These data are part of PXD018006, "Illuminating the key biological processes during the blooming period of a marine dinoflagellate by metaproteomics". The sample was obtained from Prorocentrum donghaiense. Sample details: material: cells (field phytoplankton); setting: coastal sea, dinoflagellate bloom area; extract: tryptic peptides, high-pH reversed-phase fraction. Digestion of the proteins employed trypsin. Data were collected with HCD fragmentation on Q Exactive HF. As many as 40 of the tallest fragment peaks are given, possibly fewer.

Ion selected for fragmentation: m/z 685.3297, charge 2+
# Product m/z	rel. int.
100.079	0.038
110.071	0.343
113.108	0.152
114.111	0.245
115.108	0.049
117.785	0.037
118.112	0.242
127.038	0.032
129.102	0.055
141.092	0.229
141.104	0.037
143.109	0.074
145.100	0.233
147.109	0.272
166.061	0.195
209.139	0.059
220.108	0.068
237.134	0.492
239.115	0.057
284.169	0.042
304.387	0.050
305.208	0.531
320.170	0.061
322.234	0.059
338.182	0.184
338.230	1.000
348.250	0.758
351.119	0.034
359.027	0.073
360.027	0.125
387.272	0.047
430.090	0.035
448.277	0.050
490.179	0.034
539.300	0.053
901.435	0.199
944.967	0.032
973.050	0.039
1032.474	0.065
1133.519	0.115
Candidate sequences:
- VHTMPSSSSTAHK, probability 90%
PTMs: none | Elemental formula: C56H92N18O20S | Theoretical neutral mass: 1368.6456 Da | Precursor mass error: -0.5 ppm | Bond coverage: 4 of 12 | Protein: ER membrane protein complex subunit 1 (PCOR1329_LOCUS22229, A0ABN9RN55) | Position in protein: 71-83 | Observed mass: 1368.645 Da | Order not shown by the fragments: V1-H2, P5-A11, H12-K13
Labelled peaks:
- immonium H, 110.071
- y1-H2O, 129.102
- a2, 209.139
- b2, 237.134
- y2, 284.169
- b3-H2O, 320.170
- b3, 338.182
- y9, 901.435
- y10, 1032.474
- y11, 1133.519